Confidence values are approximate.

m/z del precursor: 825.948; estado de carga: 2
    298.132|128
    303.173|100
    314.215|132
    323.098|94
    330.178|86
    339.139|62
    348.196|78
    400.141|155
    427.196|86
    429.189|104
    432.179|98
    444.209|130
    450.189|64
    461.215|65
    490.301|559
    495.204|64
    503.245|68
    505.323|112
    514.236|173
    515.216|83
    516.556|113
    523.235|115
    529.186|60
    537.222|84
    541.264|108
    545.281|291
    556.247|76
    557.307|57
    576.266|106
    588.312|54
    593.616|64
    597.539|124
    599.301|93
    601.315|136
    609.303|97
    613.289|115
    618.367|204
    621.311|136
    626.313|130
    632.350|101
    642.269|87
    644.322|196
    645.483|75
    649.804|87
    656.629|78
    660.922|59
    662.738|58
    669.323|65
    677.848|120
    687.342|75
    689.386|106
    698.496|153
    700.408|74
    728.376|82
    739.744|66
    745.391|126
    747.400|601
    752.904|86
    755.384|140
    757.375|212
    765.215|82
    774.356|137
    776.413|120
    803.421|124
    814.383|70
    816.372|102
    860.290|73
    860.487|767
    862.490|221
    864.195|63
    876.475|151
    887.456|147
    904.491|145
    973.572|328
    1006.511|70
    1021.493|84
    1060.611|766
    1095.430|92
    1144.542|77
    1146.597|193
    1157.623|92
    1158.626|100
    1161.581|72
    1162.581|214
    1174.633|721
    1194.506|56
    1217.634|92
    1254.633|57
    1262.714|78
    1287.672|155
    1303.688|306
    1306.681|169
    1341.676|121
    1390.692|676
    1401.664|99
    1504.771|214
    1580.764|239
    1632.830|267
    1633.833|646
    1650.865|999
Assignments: y4 490.301, y5 +Q 618.367, y6 +E 747.400, y7 +L 860.487, y8 +L 973.572, y9 +S 1060.611, y10 +N 1174.633, y11 +E 1303.688, b3 +FLS 348.196, b8 904.491, b10 +EQ 1161.581, b13 +PFV 1504.771, y10-NH3 1157.623, y12-NH3^2 687.342, b3-H2O 330.178, b7-NH3 774.356, b8-NH3 887.456, b10-NH3 1144.542, precursor 1650.865, internal LSEN 444.209, y10-NH3+i 1158.626
Top candidate: FLSENSLLEQPFVK 90%
Modifications: none; Molecular formula: C77H119N17O23; Theoretical neutral mass: 1649.8665 Da; Cleavages seen: 9 of 13; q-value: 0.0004; Order not shown by the fragments: F1-S3, P11-V13

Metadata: Proteins were digested with trypsin. Measurements were performed with timsTOF Pro as the instrument.